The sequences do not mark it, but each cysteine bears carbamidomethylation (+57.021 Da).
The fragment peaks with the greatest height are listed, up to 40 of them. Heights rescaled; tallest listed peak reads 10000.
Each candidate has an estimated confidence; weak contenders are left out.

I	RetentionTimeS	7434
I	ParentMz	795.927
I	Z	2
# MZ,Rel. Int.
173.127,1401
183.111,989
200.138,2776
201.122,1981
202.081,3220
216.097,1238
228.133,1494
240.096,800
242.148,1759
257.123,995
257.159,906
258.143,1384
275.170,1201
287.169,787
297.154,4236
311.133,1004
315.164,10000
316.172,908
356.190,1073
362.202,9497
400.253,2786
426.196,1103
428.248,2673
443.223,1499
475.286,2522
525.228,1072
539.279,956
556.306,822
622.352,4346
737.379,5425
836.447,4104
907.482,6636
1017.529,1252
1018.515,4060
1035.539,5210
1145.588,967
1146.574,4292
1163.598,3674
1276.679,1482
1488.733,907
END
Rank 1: ISNLQQAVDFISQK, probability 99%
Chemical formula: C70H115N19O23
Monoisotopic mass: 1589.8413 Da
Matched intensity: 94%
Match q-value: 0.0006
Identified fragments:
a2: 173.127
b2-H2O: 183.111
int(NL-CO): 200.138
b2: 201.122
int(SN): 202.081
int(SQ): 216.097
int(NL): 228.133
int(LQ): 242.148
int(QQ): 257.123
y2-H2O: 257.159
y2-NH3: 258.143
y2: 275.170
a3: 287.169
b3-H2O: 297.154
b3: 315.164
int(NLQ): 356.190
y3: 362.202
a4: 400.253
b4: 428.248
int(SNLQ): 443.223
y4: 475.286
b5-NH3: 539.279
b5: 556.306
y5: 622.352
y6: 737.379
y7: 836.447
y8: 907.482
y9-H2O: 1017.529
y9-NH3: 1018.515
y9: 1035.539
y10-H2O: 1145.588
y10-NH3: 1146.574
y10: 1163.598
y11: 1276.679

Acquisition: Peptides were produced with trypsin as the protease. Spectrometer: Q Exactive.